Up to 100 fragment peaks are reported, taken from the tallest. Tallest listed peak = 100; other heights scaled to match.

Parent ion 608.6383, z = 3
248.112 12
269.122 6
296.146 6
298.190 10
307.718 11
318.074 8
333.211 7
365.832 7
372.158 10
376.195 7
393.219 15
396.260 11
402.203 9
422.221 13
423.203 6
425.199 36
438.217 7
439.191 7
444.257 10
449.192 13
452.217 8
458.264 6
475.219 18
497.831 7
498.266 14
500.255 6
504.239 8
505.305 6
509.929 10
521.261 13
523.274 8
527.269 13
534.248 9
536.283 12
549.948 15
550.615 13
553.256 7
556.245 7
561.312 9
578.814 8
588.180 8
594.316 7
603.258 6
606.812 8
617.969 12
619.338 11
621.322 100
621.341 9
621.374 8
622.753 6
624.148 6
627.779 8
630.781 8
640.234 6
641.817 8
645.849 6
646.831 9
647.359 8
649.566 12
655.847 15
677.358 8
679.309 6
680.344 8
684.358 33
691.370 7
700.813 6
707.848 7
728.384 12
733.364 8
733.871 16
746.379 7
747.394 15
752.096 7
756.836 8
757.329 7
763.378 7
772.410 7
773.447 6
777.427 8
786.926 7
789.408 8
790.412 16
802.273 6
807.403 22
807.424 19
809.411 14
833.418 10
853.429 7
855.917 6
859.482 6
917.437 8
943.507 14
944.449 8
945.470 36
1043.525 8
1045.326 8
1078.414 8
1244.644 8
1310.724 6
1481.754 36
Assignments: y3 425.199; y5 621.322; y6 807.403; y7 944.449; y8 1043.525; y9++ 578.814; y11++ 655.847; y12++ 684.358; y13 1481.754; y15++ 833.418; y11-H2O++ 646.831; y16-NH3++ 853.429; b5-H2O 439.191; b9-H2O 763.378; b11-H2O++ 500.255; b13-H2O++ 641.817; int PNG 269.122; int PVYD 475.219; int PNGPGL 536.283
Proposed peptides:
  TGSPNGPGLVHWPVYDK	secure
Mods: none; Molecular formula: C84H122N22O24; Protein: Carboxylic ester hydrolase (ces3, A0A6P6RBN3); Residues whose order the peaks leave open: T1-G2, S3-P4, P7-G8, P13-V14, Y15-K17

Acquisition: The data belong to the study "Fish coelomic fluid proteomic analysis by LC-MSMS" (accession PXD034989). Proteins were cut into peptides with trypsin. Spectra from timsTOF Pro.